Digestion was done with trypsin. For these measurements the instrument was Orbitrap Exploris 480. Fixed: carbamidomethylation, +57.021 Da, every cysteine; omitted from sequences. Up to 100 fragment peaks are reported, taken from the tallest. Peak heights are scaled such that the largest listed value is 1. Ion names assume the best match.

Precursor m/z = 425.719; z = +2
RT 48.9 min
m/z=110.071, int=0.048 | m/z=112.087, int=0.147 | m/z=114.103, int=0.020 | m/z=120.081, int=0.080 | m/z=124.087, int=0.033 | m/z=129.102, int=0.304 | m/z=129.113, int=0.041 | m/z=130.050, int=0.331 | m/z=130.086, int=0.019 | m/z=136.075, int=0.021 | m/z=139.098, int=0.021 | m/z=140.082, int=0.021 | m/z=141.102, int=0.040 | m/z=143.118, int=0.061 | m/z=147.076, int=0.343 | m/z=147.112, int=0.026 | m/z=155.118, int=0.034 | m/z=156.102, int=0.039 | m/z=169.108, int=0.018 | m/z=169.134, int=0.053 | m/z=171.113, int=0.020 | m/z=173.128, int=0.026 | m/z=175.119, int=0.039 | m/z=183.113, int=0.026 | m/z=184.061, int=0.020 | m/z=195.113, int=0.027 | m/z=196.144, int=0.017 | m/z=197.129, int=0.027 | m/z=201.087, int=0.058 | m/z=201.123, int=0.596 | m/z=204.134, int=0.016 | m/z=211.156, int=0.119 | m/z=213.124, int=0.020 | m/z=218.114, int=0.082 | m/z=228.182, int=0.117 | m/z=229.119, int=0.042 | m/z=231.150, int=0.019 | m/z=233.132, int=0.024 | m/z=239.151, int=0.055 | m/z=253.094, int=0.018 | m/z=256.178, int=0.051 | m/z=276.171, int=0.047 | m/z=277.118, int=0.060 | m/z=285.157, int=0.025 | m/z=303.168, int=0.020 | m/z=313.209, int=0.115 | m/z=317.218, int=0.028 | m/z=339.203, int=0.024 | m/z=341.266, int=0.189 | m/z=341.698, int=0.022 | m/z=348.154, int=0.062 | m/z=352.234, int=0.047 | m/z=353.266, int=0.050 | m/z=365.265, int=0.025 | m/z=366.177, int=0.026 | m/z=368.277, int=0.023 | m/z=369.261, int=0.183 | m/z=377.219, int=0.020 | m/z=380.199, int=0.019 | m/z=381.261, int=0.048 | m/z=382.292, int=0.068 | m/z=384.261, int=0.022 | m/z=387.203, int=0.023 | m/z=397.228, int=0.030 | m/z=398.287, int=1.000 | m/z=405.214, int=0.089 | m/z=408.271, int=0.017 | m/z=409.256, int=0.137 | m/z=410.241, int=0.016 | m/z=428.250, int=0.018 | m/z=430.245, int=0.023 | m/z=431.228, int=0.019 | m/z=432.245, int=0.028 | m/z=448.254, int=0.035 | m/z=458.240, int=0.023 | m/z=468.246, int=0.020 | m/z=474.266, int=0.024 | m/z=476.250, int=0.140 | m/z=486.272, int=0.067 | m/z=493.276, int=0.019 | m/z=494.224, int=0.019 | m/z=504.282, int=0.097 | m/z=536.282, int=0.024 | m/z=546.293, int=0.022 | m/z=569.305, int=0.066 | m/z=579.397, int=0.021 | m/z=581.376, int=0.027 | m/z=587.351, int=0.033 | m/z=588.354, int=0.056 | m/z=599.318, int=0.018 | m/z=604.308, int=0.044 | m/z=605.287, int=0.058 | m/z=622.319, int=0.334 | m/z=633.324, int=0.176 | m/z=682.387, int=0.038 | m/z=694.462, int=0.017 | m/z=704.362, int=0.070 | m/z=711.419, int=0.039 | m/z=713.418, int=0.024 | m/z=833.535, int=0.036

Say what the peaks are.
mz,ion
120.081,imm. F
130.050,y(1)-NH3
147.076,y(1)
201.087,y(2)-NH3
201.123,a(2)
218.114,y(2)
229.119,b(2)
339.203,b(3)-H2O
348.154,int(FEA)
387.203,int(KFE-H2O)
405.214,int(KFE)
476.250,int(KFEA)
486.272,b(4)-H2O
494.224,y(4)
504.282,b(4)
604.308,y(5)-H2O
605.287,y(5)-NH3
622.319,y(5)
633.324,b(5)
704.362,b(6)

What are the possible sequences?
  DIKFEAQ (0.95)

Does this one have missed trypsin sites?
The number of missed sites is 1: after K3.